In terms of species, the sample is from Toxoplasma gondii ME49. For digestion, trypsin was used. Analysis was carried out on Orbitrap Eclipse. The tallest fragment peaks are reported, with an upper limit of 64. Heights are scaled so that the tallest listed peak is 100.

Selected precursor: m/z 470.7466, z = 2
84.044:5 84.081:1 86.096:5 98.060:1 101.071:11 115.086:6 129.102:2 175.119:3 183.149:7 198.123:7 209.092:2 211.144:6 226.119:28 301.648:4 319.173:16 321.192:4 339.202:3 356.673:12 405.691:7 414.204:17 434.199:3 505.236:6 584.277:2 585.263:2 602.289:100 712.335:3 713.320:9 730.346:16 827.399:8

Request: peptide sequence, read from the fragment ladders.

Precursor (2+) at m/z 470.7466: neutral mass 939.479 Da.

Take water plus a proton (19.018) as the start and read the y series from the C-terminus:
y1 175.119: +156.101 = R
y3 319.173: +144.054 = possibly G + S (order not shown)
y4 434.199: +115.026 = D
y5 505.236: +71.037 = A
y6 602.289: +97.053 = P
y7 730.346: +128.057 = Q
y8 827.399: +97.053 = P
Delta mass, final y ion to intact peptide (MH+): 113.09 = L/I

Stepping through the b ions from the N-terminus, beginning from a proton (1.007):
b2 211.144: +210.137 = possibly L/I + P (order not shown)
b3 339.202: +128.058 = Q

These singly charged ions give only part of the sequence: LPQPAD[gap 144.054]R. L stands for leucine or isoleucine, which have the same mass.

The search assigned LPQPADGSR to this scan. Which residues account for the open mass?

- GS: calculated 144.053, observed 144.054
The whole peptide comes to 939.477 Da, against 939.479 measured.

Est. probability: 0.99
Fragment annotation:
| m/z | ion |
|---|---|
| 84.044 | Imm-Q-NH3 |
| 86.096 | Imm-L/I |
| 101.071 | Imm-Q |
| 175.119 | y1 |
| 183.149 | a2 |
| 198.123 | int. PQ-CO |
| 209.092 | y4-NH3^2 |
| 211.144 | b2 |
| 226.119 | int. PQ |
| 301.648 | y6^2 |
| 319.173 | y3 |
| 321.192 | b3-H2O |
| 339.202 | b3 |
| 356.673 | y7-H2O^2 |
| 405.691 | y8-NH3^2 |
| 414.204 | y8^2 |
| 434.199 | y4 |
| 505.236 | y5 |
| 584.277 | y6-H2O |
| 585.263 | y6-NH3 |
| 602.289 | y6 |
| 712.335 | y7-H2O |
| 713.320 | y7-NH3 |
| 730.346 | y7 |
| 827.399 | y8 |